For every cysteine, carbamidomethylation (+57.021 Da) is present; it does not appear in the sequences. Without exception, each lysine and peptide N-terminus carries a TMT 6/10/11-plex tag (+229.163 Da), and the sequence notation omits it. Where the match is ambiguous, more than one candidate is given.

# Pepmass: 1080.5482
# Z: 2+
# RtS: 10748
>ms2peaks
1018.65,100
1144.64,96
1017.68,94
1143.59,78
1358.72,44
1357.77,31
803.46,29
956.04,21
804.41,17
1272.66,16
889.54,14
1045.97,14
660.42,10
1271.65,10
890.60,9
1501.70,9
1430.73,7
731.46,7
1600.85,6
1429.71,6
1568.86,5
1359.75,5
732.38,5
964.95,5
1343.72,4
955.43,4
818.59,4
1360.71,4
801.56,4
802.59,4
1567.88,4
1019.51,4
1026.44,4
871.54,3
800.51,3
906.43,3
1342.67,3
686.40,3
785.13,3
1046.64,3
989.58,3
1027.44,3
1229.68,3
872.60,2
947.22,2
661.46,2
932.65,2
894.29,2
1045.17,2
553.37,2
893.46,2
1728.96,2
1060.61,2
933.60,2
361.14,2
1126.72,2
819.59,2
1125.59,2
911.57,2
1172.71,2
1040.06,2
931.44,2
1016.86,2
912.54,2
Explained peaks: y7 = 803.46, y10 +GGE = 1046.64, y11 +P = 1143.59, y12 +Q = 1271.65, y13 +A = 1342.67, y14 +S = 1429.71, b1 +M = 361.14, b4 +SIV = 660.42, b5 +A = 731.46, b6 +S = 818.59, b7 +A = 889.54, b8 +Q = 1017.68, b12 = 1357.77, b14 +PL = 1567.88, y11-18 = 1125.59, b6-18 = 800.51, b7-18 = 871.54, b4 isotope = 661.46, y7 isotope = 804.41, b6 isotope = 819.59, b7 isotope = 890.60
ID: MSIVASAQPGGEPLCTVDV (secure)
Molecular formula: C89[13C]4H155N22[15N]O31S2
Error: +0.6 ppm
Share of listed intensity explained: 45%
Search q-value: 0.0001
Organism: Homo sapiens
Neutral mass: 2159.082 Da

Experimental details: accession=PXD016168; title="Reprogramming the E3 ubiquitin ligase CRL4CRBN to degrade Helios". Species of origin: Homo sapiens. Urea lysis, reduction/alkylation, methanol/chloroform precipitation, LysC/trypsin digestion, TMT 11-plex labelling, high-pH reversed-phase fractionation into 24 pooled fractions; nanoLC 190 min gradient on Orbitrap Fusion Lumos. Sample conditions: run type: fraction series; strain: Jurkat; material: cells; health: T-cell acute lymphoblastic leukemia cell line; time: 4 hours; tmt channels: vehicle (DMSO) x3, ALV1 1 µM, ALV2 1 µM; fraction: 8. Protein digestion was performed with trypsin. MS2 spectra: CID, acquired on Orbitrap Fusion Lumos. Fragment tolerance: 0.5 m/z.